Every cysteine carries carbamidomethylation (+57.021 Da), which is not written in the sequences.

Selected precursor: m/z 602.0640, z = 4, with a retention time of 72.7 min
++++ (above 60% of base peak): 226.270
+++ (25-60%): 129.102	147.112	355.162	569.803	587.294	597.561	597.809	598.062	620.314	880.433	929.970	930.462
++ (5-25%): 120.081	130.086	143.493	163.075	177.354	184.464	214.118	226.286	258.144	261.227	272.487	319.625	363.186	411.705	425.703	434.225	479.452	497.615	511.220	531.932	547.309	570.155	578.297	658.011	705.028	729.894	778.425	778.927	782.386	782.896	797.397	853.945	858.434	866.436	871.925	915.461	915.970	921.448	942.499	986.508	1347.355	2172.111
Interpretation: no peptide assigned

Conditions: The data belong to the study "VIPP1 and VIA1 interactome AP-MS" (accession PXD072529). The study's record names Synechocystis sp. PCC 6803 and Chlamydomonas reinhardtii. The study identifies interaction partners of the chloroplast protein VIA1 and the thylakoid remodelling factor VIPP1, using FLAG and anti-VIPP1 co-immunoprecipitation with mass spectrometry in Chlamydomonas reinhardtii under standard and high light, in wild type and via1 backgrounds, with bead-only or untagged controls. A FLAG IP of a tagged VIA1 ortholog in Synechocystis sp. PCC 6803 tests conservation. Sample conditions: extract: co-immunoprecipitation eluate, in-gel trypsin digest. Proteolytic enzyme: trypsin. The fragments were produced by HCD.